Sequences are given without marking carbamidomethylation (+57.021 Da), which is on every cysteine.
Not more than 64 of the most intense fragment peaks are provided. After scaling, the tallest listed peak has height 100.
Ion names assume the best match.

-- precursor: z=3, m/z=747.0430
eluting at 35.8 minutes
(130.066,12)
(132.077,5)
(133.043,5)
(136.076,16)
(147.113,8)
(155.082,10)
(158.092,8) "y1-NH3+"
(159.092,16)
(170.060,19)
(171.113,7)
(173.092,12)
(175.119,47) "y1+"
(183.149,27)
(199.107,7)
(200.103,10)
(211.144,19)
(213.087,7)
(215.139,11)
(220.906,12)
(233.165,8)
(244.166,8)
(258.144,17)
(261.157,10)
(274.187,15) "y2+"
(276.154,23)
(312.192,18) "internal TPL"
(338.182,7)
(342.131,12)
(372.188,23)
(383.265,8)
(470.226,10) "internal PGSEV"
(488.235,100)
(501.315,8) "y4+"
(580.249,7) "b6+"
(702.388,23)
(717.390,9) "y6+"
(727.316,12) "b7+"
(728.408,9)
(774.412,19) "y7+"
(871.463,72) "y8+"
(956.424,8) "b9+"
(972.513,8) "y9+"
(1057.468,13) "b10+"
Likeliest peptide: GAQADHFTQTPLTPGSEVQVR (very strong, 99%)
Elemental formula: C96H151N29O33
Monoisotopic mass: 2238.1029 Da
Error: +1.9 ppm
Share of listed intensity explained: 36%
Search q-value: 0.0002
Taxon: Equus caballus
Order not shown by the fragments: G1-H6, T8-Q9, P11-L12, S16-E17, V18-Q19

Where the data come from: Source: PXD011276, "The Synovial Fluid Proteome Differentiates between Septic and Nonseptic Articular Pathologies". The origin of the sample is Equus caballus. Sample details: material: synovial fluid; health: healthy; collection: post mortem, abattoir; extract: ProteoMiner low-abundance protein enrichment, on-bead tryptic digest. Digestion protease: trypsin. Acquisition instrument: Q Exactive.